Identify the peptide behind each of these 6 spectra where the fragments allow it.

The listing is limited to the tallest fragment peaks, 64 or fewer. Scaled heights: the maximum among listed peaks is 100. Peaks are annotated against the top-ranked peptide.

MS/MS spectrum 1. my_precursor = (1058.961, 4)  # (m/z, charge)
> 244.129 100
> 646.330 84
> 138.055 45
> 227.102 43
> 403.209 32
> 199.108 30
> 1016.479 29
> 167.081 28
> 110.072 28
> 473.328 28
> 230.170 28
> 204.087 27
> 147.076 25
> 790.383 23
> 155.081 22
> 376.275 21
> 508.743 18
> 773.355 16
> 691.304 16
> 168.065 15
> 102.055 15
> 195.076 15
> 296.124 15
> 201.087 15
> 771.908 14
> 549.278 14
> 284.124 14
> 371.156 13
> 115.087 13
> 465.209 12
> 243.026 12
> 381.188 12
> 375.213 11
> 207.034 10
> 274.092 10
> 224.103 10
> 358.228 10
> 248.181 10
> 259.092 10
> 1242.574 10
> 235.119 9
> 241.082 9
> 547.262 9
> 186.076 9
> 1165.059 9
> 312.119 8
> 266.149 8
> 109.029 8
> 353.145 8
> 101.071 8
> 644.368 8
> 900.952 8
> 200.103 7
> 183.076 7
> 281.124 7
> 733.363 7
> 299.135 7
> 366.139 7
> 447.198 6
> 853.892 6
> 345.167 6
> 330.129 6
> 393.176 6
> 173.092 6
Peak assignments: no ion series assigned
Peptide: no peptide assigned
Measured neutral mass: 4231.815 Da

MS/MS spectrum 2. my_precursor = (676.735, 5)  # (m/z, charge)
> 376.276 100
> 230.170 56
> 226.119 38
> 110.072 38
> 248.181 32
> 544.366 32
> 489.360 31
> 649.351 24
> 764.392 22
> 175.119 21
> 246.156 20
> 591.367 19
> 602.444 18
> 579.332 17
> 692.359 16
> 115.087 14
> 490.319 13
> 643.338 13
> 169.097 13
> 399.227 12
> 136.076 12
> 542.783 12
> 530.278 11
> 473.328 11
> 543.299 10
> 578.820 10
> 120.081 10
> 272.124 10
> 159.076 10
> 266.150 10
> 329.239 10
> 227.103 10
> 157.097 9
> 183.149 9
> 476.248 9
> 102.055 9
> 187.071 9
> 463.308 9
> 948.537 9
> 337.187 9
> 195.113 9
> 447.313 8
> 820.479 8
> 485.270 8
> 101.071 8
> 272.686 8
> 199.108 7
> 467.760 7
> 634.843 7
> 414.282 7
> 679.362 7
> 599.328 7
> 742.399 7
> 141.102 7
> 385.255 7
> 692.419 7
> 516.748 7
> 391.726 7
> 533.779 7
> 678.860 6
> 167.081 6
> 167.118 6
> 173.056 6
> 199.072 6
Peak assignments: no ion series assigned
Peptide: no reliable match
Measured neutral mass: 3378.639 Da

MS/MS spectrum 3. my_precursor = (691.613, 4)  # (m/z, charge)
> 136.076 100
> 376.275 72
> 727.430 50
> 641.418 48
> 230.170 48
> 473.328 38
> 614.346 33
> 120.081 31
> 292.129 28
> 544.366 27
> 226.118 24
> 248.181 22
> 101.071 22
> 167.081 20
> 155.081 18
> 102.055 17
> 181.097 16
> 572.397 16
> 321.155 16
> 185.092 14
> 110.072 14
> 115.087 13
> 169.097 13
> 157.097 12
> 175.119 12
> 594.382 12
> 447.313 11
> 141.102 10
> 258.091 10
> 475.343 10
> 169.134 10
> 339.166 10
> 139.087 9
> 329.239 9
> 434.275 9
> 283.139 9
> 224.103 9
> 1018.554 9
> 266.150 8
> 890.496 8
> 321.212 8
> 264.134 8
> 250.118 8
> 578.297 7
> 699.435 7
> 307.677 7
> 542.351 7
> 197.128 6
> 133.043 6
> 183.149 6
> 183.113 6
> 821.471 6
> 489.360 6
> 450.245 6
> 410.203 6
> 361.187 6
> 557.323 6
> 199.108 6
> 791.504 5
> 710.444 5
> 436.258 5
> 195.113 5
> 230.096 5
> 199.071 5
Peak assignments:
101.071 imm Q
120.081 imm F
136.076 imm Y
141.102 internal PA-CO
155.081 internal PG
157.097 internal PS-CO
167.081 internal PS-H2O
169.097 internal PA
169.134 internal VP-CO
185.092 internal PS
195.113 internal PP
197.128 internal VP
226.118 internal PQ
230.170 tag ion
264.134 internal YQ-CO
266.150 internal PPA
292.129 internal YQ
321.212 y4(2+)
339.166 internal PGPS
376.275 y1
410.203 internal PSPQ
447.313 y2
544.366 y3
557.323 b3
614.346 b4
641.418 y4
699.435 a5
710.444 y5-H3PO4
727.430 b5
890.496 b6
1018.554 b7
Peptide: [TMT6plex]-AQQGLYQVPGPSPQFQS[Phospho]PPAK[TMT6plex]
Confidence: 80%
Other contenders: [TMT6plex]-AQQGLYQVPGPS[Phospho]PQFQSPPAK[TMT6plex] (20%)
The peaks do not settle the modification site.
Measured neutral mass: 2762.423 Da

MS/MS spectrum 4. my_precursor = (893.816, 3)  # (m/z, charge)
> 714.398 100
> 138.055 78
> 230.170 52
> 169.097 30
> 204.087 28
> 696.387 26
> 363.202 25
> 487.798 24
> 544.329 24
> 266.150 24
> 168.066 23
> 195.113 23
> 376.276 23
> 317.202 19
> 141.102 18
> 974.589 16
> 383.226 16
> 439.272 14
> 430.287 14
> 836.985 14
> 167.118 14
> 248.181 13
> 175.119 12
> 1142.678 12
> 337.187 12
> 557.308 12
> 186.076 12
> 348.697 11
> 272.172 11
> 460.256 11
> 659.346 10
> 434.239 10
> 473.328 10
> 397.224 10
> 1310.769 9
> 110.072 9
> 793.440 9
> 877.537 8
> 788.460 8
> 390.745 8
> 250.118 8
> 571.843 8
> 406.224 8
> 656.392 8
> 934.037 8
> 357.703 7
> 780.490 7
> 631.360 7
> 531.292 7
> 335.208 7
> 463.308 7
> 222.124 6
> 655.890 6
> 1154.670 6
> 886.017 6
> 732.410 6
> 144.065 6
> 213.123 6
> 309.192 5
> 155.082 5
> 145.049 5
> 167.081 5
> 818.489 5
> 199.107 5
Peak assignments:
175.119 y1
230.170 tag ion
266.150 internal PPA
272.172 y2
317.202 b1
337.187 internal PAPA
363.202 internal PPPA
390.745 y7(2+)
430.287 b2
434.239 internal PPAPA
439.272 y8(2+)
460.256 internal PPPPA
487.798 y9(2+)
531.292 internal PPPAPA
544.329 b3
557.308 internal PPPPPA
571.843 y11(2+)
631.360 b4
655.890 y13(2+)
656.392 y13(2+)+i
714.398 b5-H3PO4
780.490 y7
788.460 y16(2+)
836.985 y17(2+)
877.537 y8
934.037 y19(2+)
974.589 y9
1142.678 y11
1310.769 y13
Peptide: [TMT6plex]-SLNST[Phospho]PPPPPAPAPAPPPALARPR with an M+1 precursor
Confidence: 95%
Measured neutral mass: 2678.426 Da (M+1 peak)

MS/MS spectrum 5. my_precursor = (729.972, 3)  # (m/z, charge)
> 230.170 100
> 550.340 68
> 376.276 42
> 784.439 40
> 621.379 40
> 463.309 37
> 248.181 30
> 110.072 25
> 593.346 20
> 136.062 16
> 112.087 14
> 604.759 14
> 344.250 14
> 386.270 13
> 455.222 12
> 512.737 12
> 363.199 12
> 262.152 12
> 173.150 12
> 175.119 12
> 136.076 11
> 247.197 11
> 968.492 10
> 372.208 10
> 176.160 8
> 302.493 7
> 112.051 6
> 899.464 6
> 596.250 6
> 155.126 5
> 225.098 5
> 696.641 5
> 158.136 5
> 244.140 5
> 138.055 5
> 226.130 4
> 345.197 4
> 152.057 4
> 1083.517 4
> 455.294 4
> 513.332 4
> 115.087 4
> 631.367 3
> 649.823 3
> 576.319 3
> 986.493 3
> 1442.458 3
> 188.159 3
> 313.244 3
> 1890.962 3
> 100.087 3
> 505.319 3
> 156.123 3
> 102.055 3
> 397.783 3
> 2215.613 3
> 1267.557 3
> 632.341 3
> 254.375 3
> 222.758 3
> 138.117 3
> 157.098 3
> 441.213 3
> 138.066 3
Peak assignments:
110.072 imm H
112.087 imm R-NH3
136.076 imm Y
225.098 internal SH
230.170 tag ion
363.199 b4(2+)
376.276 y1
386.270 b1
455.222 b6-H3PO4(2+)
455.294 b2-H2O
463.309 y2
512.737 b7-H3PO4(2+)
550.340 y3
621.379 y4
784.439 y5
899.464 y6
968.492 y7-H3PO4
1083.517 y8-H3PO4
Peptide: [TMT6plex]-RSHDS[Phospho]DDS[Phospho]DYASSK[TMT6plex]
Confidence: 95%
Measured neutral mass: 2186.894 Da

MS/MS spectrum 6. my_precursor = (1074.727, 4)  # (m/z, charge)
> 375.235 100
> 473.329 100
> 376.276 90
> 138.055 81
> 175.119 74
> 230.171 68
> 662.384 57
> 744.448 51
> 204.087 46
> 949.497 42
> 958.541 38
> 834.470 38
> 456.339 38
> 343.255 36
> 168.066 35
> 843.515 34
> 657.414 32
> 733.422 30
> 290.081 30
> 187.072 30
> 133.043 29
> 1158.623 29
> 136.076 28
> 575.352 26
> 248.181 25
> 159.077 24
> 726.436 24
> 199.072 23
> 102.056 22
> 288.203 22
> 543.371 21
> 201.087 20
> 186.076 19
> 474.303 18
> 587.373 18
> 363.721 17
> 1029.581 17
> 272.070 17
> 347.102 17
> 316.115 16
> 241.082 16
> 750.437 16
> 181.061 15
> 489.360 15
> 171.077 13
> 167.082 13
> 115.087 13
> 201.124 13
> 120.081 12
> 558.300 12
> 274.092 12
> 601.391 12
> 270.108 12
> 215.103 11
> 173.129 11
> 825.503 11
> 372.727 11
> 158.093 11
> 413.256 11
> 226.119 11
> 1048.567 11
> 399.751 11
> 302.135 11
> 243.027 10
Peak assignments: no ion series assigned
Peptide: unknown
Measured neutral mass: 4294.879 Da

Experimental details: The sample analysed here came from Homo sapiens. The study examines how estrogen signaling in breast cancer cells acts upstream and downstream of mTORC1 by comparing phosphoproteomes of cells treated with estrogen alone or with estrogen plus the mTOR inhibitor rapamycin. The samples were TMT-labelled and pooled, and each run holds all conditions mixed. The instrument used was Q Exactive.